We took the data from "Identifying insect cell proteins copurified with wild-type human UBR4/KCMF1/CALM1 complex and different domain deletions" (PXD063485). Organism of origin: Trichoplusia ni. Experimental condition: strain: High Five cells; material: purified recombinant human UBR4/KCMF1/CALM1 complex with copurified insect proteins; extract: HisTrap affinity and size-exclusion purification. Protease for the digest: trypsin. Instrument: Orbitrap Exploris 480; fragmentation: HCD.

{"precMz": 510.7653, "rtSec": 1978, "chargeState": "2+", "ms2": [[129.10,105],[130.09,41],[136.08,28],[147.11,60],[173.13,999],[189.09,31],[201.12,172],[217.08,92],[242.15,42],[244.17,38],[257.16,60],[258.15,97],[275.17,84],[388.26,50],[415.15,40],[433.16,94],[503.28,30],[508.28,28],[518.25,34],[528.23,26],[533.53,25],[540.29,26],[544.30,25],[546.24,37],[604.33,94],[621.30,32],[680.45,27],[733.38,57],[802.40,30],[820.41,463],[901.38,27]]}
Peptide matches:
#1 SLSETDIQK	confident, 99%
Precursor error: +2.5 ppm
Explained intensity: 88%
Cleavages seen: 7 of 8
Neutral mass: 1019.516 Da
Order taken from the database: S1-L2
Peak identities: 147.11 is y(1), 275.17 is y(2), 388.26 is y(3), 503.28 is y(4), 604.33 is y(5), 733.38 is y(6), 820.41 is y(7), 201.12 is b(2), 518.25 is b(5), 129.10 is y(1)-H2O, 130.09 is y(1)-NH3, 257.16 is y(2)-H2O, 258.15 is y(2)-NH3, 802.40 is y(7)-H2O, 173.13 is a(2), 189.09 is internal SE-CO, 217.08 is internal SE, 242.15 is internal IQ, 433.16 is internal SETD